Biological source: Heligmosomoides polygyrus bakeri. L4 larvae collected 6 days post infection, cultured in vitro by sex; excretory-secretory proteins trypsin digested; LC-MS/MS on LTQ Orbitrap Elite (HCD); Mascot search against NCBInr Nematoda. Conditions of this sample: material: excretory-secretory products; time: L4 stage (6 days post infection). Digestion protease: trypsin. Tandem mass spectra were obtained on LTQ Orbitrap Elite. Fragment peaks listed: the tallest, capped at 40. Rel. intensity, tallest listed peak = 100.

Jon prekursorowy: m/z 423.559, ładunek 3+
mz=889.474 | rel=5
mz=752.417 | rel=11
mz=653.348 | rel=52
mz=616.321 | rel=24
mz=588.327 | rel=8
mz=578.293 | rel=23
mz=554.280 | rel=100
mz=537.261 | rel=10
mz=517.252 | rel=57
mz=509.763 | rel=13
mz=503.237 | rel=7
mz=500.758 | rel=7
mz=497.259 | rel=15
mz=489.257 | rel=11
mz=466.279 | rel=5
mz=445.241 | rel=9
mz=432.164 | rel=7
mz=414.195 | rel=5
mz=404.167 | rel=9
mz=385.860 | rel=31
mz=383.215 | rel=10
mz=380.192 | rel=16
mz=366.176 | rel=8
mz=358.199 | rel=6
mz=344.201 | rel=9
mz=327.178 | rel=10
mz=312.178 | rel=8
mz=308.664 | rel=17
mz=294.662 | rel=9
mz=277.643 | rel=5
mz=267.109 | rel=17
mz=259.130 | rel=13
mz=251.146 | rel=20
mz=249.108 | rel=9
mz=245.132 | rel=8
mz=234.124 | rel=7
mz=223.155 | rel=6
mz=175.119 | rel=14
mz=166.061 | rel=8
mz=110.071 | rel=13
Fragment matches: {"175.119": "y(1) +R", "312.178": "y(2) +H", "383.215": "y(3) +A", "497.259": "y(4) +N", "554.280": "y(5) +G", "277.643": "y(5)^2+", "653.348": "y(6) +V", "327.178": "y(6)^2+", "752.417": "y(7) +V", "889.474": "y(8) +H", "445.241": "y(8)^2+", "509.763": "y(9)^2+ +E", "578.293": "y(10)^2+ +H", "380.192": "b(3) +LHE", "517.252": "b(4) +H", "259.130": "b(4)^2+", "616.321": "b(5) +V", "308.664": "b(5)^2+", "358.199": "b(6)^2+ +V", "500.758": "y(9)-H2O^2+", "223.155": "a(2)", "489.257": "a(4)", "588.327": "a(5)", "267.109": "int(HE)", "366.176": "int(EHV)", "404.167": "int(HEH)", "503.237": "int(HEHV)", "110.071": "immonium H"}
Peptide: LHEHVVGNAHR
Probability correct: 0.99
Modifications: none; Formula: C54H85N21O15; Monoisotopic mass: 1267.6534 Da; Backbone bonds with an ion: 10 of 10; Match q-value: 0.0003; Protein's organism: Heligmosomoides polygyrus